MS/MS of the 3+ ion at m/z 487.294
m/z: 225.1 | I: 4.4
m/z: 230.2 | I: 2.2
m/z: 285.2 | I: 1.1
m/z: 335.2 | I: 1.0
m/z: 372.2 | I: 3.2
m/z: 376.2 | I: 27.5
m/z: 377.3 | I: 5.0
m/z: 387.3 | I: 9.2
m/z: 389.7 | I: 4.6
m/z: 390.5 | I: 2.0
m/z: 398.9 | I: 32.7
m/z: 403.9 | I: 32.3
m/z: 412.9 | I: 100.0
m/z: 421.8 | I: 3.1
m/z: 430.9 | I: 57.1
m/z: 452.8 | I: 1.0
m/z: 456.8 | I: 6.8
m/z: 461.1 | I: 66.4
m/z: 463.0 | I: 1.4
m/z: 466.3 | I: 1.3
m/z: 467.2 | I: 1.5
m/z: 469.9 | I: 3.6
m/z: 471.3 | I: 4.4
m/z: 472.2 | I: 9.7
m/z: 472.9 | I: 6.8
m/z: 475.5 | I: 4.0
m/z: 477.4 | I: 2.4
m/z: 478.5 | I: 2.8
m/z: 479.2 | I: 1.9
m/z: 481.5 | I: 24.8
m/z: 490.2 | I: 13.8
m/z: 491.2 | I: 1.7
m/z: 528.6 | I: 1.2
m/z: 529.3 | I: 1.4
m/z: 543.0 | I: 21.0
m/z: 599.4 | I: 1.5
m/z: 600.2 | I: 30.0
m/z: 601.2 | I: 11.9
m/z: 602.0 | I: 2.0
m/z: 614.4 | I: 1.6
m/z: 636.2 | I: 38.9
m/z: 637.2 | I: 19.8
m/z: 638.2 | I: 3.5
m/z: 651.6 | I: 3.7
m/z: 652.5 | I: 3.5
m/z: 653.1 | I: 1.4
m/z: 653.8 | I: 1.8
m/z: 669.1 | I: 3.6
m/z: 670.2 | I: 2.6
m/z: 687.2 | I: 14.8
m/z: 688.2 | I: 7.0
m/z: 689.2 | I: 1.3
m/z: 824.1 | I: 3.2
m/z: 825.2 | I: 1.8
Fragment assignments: 376.2 (y1 +K[+229.1629]), 636.2 (y3 +FL), 387.3 (y4²⁺ +H), 430.9 (y5²⁺ +S), 600.2 (b4), 687.2 (b5 +S), 824.1 (b6 +H), 412.9 (b6²⁺), 472.2 (y2-NH3), 403.9 (b6-H2O²⁺), 543.0 (b8²⁺ or y7-H2O²⁺), 481.5 (p-H2O³⁺), 377.3 (y1+i), 601.2 (b4+i), 637.2 (y3+i), 688.2 (b5+i), 825.2 (b6+i)
Proposed sequence: [+229.1629]-GALESHFLK[+229.1629] (prob. 98%)
Mods: a TMT 6/10/11-plex tag on the N-terminus and a TMT 6/10/11-plex tag on K9 | Chemical formula: C62[13C]8H112N14[15N]2O17 | Calculated monoisotopic mass: 1458.8600 Da | Matched intensity: 67% | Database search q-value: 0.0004 | Order taken from the database: G1-E4, F7-L8

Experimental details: Sample origin: Mus musculus. The proteins were cleaved with trypsin. The spectra were recorded with CID fragmentation. MS2 resolution: low (0.5 m/z tolerance).